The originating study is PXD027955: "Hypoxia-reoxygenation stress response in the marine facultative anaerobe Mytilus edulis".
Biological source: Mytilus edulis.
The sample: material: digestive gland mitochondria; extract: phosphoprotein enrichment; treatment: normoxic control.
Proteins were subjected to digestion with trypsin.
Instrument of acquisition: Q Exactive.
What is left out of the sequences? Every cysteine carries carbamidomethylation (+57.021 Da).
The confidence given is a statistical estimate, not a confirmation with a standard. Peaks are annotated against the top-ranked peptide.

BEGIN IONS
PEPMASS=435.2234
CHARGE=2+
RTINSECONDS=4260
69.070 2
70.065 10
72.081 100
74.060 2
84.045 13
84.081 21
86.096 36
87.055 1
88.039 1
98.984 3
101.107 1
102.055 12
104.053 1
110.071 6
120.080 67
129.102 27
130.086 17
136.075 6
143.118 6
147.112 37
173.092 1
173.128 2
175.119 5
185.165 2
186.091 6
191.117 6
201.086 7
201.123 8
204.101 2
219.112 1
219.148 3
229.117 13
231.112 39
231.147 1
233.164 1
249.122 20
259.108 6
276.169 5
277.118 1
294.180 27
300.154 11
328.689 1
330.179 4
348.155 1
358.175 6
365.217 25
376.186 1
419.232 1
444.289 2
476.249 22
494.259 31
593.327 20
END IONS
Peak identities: 147.112 y1, 294.180 y2, 365.217 y3, 494.259 y4, 593.327 y5, 277.118 b2, 376.186 b3, 129.102 y1-H2O, 130.086 y1-NH3, 276.169 y2-H2O, 476.249 y4-H2O, 259.108 b2-H2O, 358.175 b3-H2O, 102.055 a1, 249.122 a2, 173.092 internal-EA-CO, 191.117 internal-AF-CO, 201.086 internal-EA, 201.123 internal-VE-CO, 219.112 internal-AF, 229.117 internal-VE, 300.154 internal-VEA, 348.155 internal-EAF, 72.081 immonium V, 84.045 immonium E-H2O, 84.081 immonium K-NH3, 101.107 immonium K, 120.080 immonium F
Proposed peptide: EFVEAFK
Estimated confidence: 0.99
Error: -0.9 ppm
Matched intensity: 77%
Backbone bonds with an ion: 5 of 6
Protein's organism: Mytilus edulis
Precursor neutral mass: 868.432 Da
Order not fixed by the main ion series: E1-F2